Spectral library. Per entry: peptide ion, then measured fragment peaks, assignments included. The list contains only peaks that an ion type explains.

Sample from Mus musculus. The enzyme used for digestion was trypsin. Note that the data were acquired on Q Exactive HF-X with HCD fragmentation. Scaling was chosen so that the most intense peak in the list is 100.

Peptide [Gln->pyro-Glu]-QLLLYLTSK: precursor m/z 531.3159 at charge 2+
84.045	2 "a1"
84.081	7 "imm. K-NH3"
86.097	100 "imm. L/I"
129.103	9 "y1-H2O"
136.076	7 "imm. Y"
147.113	8 "y1"
234.145	13 "y2"
249.160	5 "int LY-CO"
277.156	7 "int LY"
310.214	4 "a3"
335.193	18 "y3"
338.208	17 "b3"
423.296	3 "a4"
430.267	3 "y4-H2O"
448.278	16 "y4"
451.292	4 "b4"
593.331	2 "y5-H2O"
611.340	35 "y5"
724.423	15 "y6"
Probability correct: 0.99